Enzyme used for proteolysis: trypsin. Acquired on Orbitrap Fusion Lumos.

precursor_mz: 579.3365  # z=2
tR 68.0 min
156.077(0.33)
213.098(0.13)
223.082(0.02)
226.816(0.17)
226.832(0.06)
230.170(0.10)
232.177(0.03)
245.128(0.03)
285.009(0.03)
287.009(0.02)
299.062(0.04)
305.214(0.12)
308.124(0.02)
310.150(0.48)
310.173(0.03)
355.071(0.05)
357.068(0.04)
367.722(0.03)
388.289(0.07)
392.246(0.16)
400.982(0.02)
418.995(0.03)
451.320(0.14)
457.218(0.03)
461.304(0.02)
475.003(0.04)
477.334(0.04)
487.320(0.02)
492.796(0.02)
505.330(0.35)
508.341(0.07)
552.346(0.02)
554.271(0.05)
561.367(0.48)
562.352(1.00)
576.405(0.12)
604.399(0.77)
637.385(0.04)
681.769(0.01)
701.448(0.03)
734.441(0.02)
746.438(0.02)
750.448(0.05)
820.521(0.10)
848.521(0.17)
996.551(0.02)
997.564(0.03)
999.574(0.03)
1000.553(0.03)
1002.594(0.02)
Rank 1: [TMTpro]-SLVPFPGH [99%]
Modifications: a TMTpro tag on the N-terminus
Chemical formula: C49[13C]7H85N11[15N]2O13
Calculated monoisotopic mass: 1156.6565 Da
Cleavages seen: 7 of 7
Measured neutral mass: 1156.658 Da
Cleavage: one end was not made by the enzyme
Residues the ladder does not order: none
Peak annotations: 156.077 (y1) | 213.098 (y2) | 310.150 (y3) | 457.218 (y4) | 554.271 (y5) | 392.246 (b1) | 505.330 (b2) | 604.399 (b3) | 701.448 (b4) | 848.521 (b5) | 1002.594 (b7) | 487.320 (b2-18) | 477.334 (a2) | 576.405 (a3) | 820.521 (a5) | 245.128 (int. PF) | 305.214 (whole tag)